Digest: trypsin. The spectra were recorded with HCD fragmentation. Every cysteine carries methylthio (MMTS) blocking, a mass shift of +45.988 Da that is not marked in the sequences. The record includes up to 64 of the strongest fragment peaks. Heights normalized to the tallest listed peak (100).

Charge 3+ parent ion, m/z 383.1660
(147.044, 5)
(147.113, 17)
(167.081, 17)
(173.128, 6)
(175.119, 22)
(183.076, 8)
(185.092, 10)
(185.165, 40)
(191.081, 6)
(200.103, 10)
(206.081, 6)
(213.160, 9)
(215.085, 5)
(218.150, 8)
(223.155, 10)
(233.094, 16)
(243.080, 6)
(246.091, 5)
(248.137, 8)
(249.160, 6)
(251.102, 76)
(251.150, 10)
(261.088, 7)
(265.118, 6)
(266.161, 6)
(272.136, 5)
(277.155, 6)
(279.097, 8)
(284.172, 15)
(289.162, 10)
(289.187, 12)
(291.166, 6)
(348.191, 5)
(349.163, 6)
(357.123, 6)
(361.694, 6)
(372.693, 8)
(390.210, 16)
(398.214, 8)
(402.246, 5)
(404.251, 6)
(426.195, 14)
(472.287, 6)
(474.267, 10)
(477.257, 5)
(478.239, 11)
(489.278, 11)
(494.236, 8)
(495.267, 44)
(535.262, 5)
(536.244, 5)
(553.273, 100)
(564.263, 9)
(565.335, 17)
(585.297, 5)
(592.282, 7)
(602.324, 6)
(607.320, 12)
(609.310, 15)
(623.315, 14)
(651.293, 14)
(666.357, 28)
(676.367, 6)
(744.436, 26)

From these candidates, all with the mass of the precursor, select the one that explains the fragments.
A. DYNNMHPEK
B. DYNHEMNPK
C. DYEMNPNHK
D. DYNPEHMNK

C fits best. Count the b and y ions that match: 2 for A, 2 for B, 7 for C and 2 for D.

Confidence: 99%
What each peak is: y1 at 147.11; y4++ at 248.14; a2 at 251.10; b2-H2O at 261.09; y2-H2O at 266.16; b2 at 279.10; y2 at 284.17; internal PNH at 349.16; y3 at 398.21; y7-H2O++ at 426.20; y4-H2O at 477.26; y4-NH3 at 478.24; y4 at 495.27; y5-NH3 at 592.28; y5 at 609.31